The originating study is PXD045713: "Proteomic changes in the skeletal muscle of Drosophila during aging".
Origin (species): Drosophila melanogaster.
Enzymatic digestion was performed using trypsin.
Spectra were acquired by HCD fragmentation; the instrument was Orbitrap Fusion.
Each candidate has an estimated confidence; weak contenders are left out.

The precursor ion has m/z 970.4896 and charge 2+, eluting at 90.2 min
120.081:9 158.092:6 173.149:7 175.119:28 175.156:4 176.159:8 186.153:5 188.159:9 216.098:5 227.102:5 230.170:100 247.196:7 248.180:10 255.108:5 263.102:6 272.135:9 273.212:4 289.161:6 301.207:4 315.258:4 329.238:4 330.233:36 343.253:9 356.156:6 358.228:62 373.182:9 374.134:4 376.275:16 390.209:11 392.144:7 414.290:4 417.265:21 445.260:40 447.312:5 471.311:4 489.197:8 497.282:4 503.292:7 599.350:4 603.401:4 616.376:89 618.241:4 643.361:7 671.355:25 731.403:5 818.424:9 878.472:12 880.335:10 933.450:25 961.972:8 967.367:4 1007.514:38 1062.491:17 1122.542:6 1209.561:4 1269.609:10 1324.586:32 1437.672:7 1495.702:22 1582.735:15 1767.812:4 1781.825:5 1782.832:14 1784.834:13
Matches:
1. (tmt)-QSPEFDEFDLITNR, very likely
Modifications: a TMT 6/10/11-plex tag on the N-terminus | Chemical formula: C83[13C]4H131N20[15N]O29 | Theoretical neutral mass: 1938.9526 Da | Precursor mass error: +6.2 ppm | Explained intensity: 80% | Bond coverage: 12 of 13 | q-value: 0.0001 | Source protein: FI19443p1 (lqf, Q9VS85) | Species: Drosophila melanogaster | Stretches of unproven order: P3-E4
Interpreted peaks: 120.08 = immonium F, 158.09 = y1-17, 175.12 = y1, 216.10 = int. TN, 227.10 = int. PE, 230.17 = intact tag, 263.10 = int. FD, 272.14 = y2-17, 289.16 = y2, 330.23 = a1, 358.23 = b1, 373.18 = y3-17, 374.13 = int. EFD-18, 390.21 = y3, 392.14 = int. EFD, 417.27 = a2, 445.26 = b2, 489.20 = int. PEFD, 503.29 = y4, 599.35 = y5-17, 616.38 = y5, 618.24 = int. PEFDE, 643.36 = a4, 671.36 = b4, 731.40 = y6, 818.42 = b5, 878.47 = y7, 933.45 = b6, 961.97 = precursor-17^2+, 1007.51 = y8, 1062.49 = b7, 1122.54 = y9, 1209.56 = b8, 1269.61 = y10, 1324.59 = b9, 1437.67 = b10, 1495.70 = y12, 1582.74 = y13